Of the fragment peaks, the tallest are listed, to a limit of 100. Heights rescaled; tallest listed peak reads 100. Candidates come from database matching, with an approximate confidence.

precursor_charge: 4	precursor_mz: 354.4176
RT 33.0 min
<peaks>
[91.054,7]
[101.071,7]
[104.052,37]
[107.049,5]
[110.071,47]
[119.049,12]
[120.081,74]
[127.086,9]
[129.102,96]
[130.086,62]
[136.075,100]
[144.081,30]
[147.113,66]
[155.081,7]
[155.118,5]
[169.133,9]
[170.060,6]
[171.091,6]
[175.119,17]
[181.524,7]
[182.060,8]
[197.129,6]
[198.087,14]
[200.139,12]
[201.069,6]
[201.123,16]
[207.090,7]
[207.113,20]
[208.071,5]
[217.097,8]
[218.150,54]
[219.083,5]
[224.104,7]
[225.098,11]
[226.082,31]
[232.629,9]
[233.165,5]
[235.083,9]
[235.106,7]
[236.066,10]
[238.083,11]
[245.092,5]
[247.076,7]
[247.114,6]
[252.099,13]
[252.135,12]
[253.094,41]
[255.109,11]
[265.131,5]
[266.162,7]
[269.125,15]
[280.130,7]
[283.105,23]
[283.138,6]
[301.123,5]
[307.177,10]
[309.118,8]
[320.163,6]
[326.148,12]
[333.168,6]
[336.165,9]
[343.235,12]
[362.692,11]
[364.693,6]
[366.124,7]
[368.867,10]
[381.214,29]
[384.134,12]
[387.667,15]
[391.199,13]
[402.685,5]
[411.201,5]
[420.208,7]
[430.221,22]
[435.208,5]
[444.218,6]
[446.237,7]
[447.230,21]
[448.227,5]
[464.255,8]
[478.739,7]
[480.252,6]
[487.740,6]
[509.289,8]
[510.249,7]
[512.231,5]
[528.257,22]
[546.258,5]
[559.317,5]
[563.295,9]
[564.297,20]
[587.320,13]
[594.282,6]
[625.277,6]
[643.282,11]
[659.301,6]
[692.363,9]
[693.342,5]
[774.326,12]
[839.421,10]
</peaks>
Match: MDHKFDLM(+15.99)YAK (0.99)
Mods: oxidation on M8
Elemental formula: C63H95N15O18S2
Monoisotopic mass: 1413.6421 Da
Precursor error: -0.6 ppm
Matched intensity: 49%
Backbone bonds with an ion: 9 of 10
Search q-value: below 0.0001
Source protein: Tubulin alpha chain (P10873)
Position in protein: 391-401
Measured neutral mass: 1413.641 Da
Residues the ladder does not order: M1-D2
Explained peaks: immonium Y = 136.08 | y1-H2O = 129.10 | immonium F = 120.08 | y1 = 147.11 | y1-NH3 = 130.09 | y2 = 218.15 | immonium H = 110.07 | immonium M = 104.05 | y3 = 381.21 | y4 = 528.26 | y2-NH3 = 201.12 | b6^2 = 387.67 | internal KFD = 391.20 | b3 = 384.13 | b6 = 774.33 | y2-H2O = 200.14 | y6-CH4SO = 692.36 | y4-CH4SO = 464.26 | b2 = 247.08 | b3-H2O = 366.12 | b5 = 659.30 | a2 = 219.08 | b7-H2O^2 = 435.21 | b4 = 512.23

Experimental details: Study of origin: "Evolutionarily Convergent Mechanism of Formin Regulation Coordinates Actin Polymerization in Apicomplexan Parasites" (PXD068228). Species of origin: Toxoplasma gondii ME49. Sample conditions: strain: ME49; extract: in-gel tryptic digest. enzyme=trypsin. Acquisition was done on Orbitrap Eclipse.